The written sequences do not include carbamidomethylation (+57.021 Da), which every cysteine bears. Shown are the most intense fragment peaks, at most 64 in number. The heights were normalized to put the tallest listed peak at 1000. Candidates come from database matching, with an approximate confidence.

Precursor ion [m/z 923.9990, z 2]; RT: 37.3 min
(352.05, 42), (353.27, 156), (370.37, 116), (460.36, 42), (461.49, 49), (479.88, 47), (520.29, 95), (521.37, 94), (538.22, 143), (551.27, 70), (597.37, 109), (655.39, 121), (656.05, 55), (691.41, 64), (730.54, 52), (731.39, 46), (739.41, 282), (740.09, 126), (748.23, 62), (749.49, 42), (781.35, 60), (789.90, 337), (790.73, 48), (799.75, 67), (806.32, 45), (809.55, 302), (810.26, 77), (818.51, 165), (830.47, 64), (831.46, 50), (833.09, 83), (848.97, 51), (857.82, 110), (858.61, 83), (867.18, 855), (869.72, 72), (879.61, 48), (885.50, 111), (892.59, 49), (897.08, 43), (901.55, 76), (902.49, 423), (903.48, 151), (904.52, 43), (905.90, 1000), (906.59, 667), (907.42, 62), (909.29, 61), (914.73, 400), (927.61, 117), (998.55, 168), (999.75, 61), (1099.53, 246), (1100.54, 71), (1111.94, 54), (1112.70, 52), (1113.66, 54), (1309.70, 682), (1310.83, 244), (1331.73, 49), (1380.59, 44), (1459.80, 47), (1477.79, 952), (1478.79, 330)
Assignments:
1477.79	y15
867.18	y18^2
1309.70	y13
902.49	b10-H2O
914.73	parent-H2O^2
789.90	y16^2
1478.79	y15 iso1
809.55	y17-H2O^2
739.41	y15^2
1099.53	y11
1310.83	y13 iso1
998.55	y10
818.51	y17^2
903.48	b10-H2O iso1
538.22	b6
655.39	y13^2
927.61	y9
520.29	b6-H2O
1100.54	y11 iso1
830.47	y8
748.23	b8
999.75	y10 iso1
1459.80	y15-H2O
352.05	b4-H2O
Proposed peptide: NPGTPAPITAPPSTVDALK (almost certain, 99%)
Mods: none
Intensity explained: 60%
Bond coverage: 9 of 18
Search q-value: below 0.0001
Stretches of unproven order: P5-A6, P7-I8, P12-K19

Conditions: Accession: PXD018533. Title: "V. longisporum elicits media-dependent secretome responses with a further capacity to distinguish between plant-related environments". Derived from Verticillium longisporum. Sample details: strain: Vl43; material: culture supernatant (exoproteome); medium: simulated xylem medium; time: 4 days in test medium after 4 days pre-culture. Protease: trypsin. Setup: LTQ Orbitrap Velos, CID. Fragment tolerance: 0.5 m/z.